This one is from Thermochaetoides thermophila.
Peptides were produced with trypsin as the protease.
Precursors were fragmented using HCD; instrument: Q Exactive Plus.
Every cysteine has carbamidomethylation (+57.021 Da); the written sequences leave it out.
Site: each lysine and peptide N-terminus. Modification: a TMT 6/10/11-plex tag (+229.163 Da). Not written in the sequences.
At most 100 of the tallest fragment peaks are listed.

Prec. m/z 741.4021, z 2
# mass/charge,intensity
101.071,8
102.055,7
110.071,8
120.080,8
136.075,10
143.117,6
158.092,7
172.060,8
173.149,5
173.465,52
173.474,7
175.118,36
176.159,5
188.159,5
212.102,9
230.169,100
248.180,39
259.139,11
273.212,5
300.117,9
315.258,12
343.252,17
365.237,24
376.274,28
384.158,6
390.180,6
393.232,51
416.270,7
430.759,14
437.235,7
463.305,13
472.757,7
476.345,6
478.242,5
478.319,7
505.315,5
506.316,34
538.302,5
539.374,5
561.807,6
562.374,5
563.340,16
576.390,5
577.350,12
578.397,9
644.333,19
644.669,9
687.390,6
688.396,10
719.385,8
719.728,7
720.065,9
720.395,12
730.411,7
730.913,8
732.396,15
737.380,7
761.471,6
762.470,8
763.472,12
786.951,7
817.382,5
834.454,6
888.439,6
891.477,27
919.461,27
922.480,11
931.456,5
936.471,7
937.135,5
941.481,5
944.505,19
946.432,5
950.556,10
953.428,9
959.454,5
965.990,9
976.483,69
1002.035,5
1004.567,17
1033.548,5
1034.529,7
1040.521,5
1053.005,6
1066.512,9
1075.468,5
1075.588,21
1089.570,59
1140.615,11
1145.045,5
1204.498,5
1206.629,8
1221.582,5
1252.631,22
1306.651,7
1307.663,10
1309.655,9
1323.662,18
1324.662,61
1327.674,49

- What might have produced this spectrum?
  YLGPSSGIAMTR (prob. 99%)

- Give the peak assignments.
  136.075 [imm(Y)], 158.092 [y1-NH3], 175.118 [y1], 230.169 [cleaved tag], 259.139 [y2-NH3], 365.237 [a1], 390.180 [y3-NH3], 393.232 [b1], 478.242 [y4], 478.319 [a2], 506.316 [b2], 563.340 [b3], 732.396 [prec-H2O^2], 834.454 [b6], 891.477 [b7], 919.461 [y9], 959.454 [y10-NH3], 976.483 [y10], 1004.567 [b8], 1075.588 [b9], 1089.570 [y11], 1206.629 [b10]